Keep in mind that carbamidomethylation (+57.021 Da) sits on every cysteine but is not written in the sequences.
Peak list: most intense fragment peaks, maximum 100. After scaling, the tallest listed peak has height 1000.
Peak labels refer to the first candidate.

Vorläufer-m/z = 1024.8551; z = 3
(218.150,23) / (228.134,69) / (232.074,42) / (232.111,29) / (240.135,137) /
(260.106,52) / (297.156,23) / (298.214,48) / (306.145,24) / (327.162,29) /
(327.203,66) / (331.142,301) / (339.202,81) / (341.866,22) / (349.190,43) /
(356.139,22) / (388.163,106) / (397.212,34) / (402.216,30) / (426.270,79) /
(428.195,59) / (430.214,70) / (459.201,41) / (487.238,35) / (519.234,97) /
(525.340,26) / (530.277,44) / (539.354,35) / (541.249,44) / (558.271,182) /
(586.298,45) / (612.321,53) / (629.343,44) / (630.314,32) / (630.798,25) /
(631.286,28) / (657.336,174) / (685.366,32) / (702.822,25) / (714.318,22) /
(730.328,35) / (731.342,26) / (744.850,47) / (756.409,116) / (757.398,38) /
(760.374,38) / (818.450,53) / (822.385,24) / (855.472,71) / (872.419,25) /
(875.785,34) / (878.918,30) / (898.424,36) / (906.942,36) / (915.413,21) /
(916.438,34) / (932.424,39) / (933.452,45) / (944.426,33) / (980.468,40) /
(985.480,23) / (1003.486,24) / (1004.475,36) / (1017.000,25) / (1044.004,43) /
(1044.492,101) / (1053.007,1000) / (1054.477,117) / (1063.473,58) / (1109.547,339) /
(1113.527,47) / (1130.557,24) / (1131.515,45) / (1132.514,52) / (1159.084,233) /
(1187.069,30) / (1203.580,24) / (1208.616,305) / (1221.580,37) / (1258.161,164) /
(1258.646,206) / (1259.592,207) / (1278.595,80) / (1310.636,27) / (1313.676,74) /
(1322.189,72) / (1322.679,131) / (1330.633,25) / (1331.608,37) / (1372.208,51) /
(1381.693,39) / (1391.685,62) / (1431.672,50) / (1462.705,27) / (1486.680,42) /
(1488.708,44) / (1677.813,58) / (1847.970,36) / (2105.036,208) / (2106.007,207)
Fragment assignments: 218.150 y2 +AK; 349.190 y3 +M; 818.450 y7; 1278.595 y11; 1391.685 y12 +L; 1462.705 y13 +A; 1677.813 y15 +TN; 1004.475 y18++ +CGI; 2105.036 y19 +P; 1053.007 y19++; 1109.547 y20++ +I; 1159.084 y21++ +V; 1208.616 y22++ +V; 1258.161 y23++ +V; 1322.189 y24++ +Q; 331.142 b3 +VAC; 430.214 b4 +V; 558.271 b5 +Q; 657.336 b6 +V; 756.409 b7 +V; 855.472 b8 +V; 630.798 y11-H2O++; 631.286 y11-NH3++; 1044.004 y19-H2O++; 1044.492 y19-NH3++; 1313.676 y24-NH3++; 541.249 b5-NH3; 402.216 a4; 530.277 a5; 629.343 a6; 228.134 int(VQ); 232.074 int(AC); 232.111 int(CV-CO); 260.106 int(CV); 298.214 int(VVV); 327.203 int(VQV); 388.163 int(CVQ); 426.270 int(VQVV); 428.195 int(IPCG); 459.201 int(ACVQ)
Candidate: VACVQVVVIPCGITNALSEEDREALMAK (confidence 98%)
PTMs: only the fixed ones | Molecular formula: C130H222N36O43S3 | Mass error: -0.6 ppm | Share of listed intensity explained: 61% | Backbone bonds with an ion: 15 of 27 | Measured neutral mass: 3071.543 Da | Stretches of unproven order: V1-C3, C11-I13, T14-N15, S18-D21, R22-L25, A27-K28

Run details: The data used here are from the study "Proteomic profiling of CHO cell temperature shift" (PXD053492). The sample was taken from Cricetulus griseus. Conditions of this sample: strain: CHO-K1 (monoclonal antibody producing); material: cells; medium: SFM-II; treatment: 37 °C (no shift). Protein digestion was performed with trypsin. Instrument: Orbitrap Eclipse (fragmentation by HCD).